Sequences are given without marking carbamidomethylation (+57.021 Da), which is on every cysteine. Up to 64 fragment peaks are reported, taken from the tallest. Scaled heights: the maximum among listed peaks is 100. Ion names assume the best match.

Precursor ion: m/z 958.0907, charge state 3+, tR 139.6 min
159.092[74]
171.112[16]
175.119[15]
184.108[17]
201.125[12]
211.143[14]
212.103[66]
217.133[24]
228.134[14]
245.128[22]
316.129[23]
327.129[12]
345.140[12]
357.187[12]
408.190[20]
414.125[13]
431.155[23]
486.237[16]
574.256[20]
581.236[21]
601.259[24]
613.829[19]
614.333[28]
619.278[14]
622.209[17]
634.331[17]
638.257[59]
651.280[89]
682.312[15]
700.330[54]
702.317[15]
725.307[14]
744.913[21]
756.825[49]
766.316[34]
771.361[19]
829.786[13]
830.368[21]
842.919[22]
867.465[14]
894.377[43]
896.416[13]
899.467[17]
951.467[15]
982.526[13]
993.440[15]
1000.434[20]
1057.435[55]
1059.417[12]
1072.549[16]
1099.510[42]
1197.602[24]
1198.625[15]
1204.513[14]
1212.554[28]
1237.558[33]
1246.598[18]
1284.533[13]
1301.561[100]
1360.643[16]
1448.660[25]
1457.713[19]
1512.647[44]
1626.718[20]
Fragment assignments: 1301.561: y11; 651.280: y11++; 159.092: W immonium; 212.103: NP internal; 638.257: y6; 1057.435: y9; 700.330: b6; 756.825: y13++; 1512.647: y13; 894.377: y8; 1099.510: b10; 766.316: y7; 1237.558: y11-CH4SO; 1448.660: y13-CH4SO; 601.259: b5; 431.155: WED internal; 316.129: WE internal; 245.128: y2-NH3; 581.236: y5; 408.190: PFY internal; 1000.434: b9; 574.256: y6-CH4SO; 1626.718: y14; 771.361: b7; 1246.598: b11; 184.108: NP-CO internal; 1360.643: b12; 171.112: b2; 486.237: b4; 702.317: y7-CH4SO; 175.119: y1; 993.440: y9-CH4SO; 682.312: b6-H2O; 1204.513: y10; 1284.533: y11-NH3; 357.187: b3
Plausible peptides: {"AVWEDVADNVFNPNPFYQQGGDM(+15.99)SR": "99%"}
Mods: oxidation on M23
Molecular formula: C126H178N34O42S
Calculated mass: 2871.2559 Da
Precursor error: -1.9 ppm
Matched intensity: 71%
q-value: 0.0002
Protein match: Sulfur oxidation protein SoxB (soxB, O67671)
Precursor neutral mass: 2871.250 Da
Residues the ladder does not order: A1-V2, D8-N9, P13-N14, G21-S24

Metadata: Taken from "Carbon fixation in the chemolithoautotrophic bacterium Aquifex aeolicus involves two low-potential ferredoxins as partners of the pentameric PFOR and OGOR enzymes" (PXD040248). organism=Aquifex aeolicus. Conditions of this sample: strain: VF5; material: cells; medium: SME mineral medium with H2/CO2 and thiosulfate; time: late exponential phase; extract: soluble fraction. The digestion used trypsin. Instrument: Q Exactive, HCD.